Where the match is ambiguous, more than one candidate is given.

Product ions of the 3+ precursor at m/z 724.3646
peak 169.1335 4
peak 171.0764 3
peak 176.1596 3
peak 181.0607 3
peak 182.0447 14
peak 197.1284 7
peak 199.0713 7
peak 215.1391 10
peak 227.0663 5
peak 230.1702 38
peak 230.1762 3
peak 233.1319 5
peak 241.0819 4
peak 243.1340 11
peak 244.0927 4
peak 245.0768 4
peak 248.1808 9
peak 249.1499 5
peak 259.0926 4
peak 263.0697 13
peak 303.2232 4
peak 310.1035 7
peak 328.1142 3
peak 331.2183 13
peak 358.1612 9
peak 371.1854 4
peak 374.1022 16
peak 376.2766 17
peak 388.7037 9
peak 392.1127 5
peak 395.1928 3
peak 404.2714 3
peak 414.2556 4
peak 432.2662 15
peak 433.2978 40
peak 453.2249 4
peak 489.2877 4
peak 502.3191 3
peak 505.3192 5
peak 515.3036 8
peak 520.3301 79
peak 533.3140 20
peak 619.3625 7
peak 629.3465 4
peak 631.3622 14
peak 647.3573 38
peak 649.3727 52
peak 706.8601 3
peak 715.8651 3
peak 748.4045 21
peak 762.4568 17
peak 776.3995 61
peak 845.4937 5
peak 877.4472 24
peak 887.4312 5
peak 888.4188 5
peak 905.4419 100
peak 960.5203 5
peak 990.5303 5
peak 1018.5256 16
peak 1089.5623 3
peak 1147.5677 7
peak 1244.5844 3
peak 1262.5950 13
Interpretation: (+229.16)-TTTNEELEDM(+15.99)LESGK(+229.16)
Probability correct: 0.99
Next best: nothing close
Modified residues: a TMT 6/10/11-plex tag on the N-terminus, oxidation on M10 and a TMT 6/10/11-plex tag on K15 | Chemical formula: C84[13C]8H153N19[15N]2O36S | Theoretical neutral mass: 2170.0717 Da | Error: +0.1 ppm | Share of listed intensity explained: 88% | Bonds covered: 14 of 14 | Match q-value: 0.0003 | Protein match: Syntaxin-1B (Stx1b, P61265) | Location: 158-172 | Protein's organism: Rattus norvegicus | Neutral mass: 2170.072 Da | Stretches of unproven order: none
Interpreted peaks:
peak 169.1335 4 n/a
peak 171.0764 3 n/a
peak 176.1596 3 n/a
peak 181.0607 3 n/a
peak 182.0447 14 n/a
peak 197.1284 7 n/a
peak 199.0713 7 n/a
peak 215.1391 10 EL-CO internal
peak 227.0663 5 ED-H2O internal
peak 230.1702 38 intact tag
peak 230.1762 3 n/a
peak 233.1319 5 n/a
peak 241.0819 4 EE-H2O internal
peak 243.1340 11 EL internal
peak 244.0927 4 NE internal
peak 245.0768 4 ED internal
peak 248.1808 9 n/a
peak 249.1499 5 n/a
peak 259.0926 4 EE internal
peak 263.0697 13 DM(+15.99) internal
peak 303.2232 4 a1+
peak 310.1035 7 n/a
peak 328.1142 3 n/a
peak 331.2183 13 b1+
peak 358.1612 9 LED internal
peak 371.1854 4 n/a
peak 374.1022 16 EDM(+15.99)-H2O internal
peak 376.2766 17 y1+
peak 388.7037 9 n/a
peak 392.1127 5 EDM(+15.99) internal
peak 395.1928 3 n/a
peak 404.2714 3 a2+
peak 414.2556 4 b2-H2O+
peak 432.2662 15 b2+
peak 433.2978 40 y2+
peak 453.2249 4 n/a
peak 489.2877 4 n/a
peak 502.3191 3 y3-H2O+
peak 505.3192 5 a3+
peak 515.3036 8 b3-H2O+
peak 520.3301 79 y3+
peak 533.3140 20 b3+
peak 619.3625 7 a4+
peak 629.3465 4 b4-H2O+
peak 631.3622 14 y4-H2O+
peak 647.3573 38 b4+
peak 649.3727 52 y4+
peak 706.8601 3 n/a
peak 715.8651 3 n/a
peak 748.4045 21 a5+
peak 762.4568 17 y5+
peak 776.3995 61 b5+
peak 845.4937 5 y6-CH4SO+
peak 877.4472 24 a6+
peak 887.4312 5 b6-H2O+
peak 888.4188 5 b6-NH3+
peak 905.4419 100 b6+
peak 960.5203 5 y7-CH4SO+
peak 990.5303 5 a7+
peak 1018.5256 16 b7+
peak 1089.5623 3 y8-CH4SO+
peak 1147.5677 7 b8+
peak 1244.5844 3 b9-H2O+
peak 1262.5950 13 b9+

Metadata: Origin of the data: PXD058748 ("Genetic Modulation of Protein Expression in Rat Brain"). The specimen is from Rattus norvegicus. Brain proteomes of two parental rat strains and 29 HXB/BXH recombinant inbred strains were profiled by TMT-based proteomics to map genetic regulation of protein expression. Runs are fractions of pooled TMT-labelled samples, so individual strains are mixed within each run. Experimental condition: material: whole brain. Protease: trypsin. Acquisition details: instrument Orbitrap Fusion, fragmentation HCD.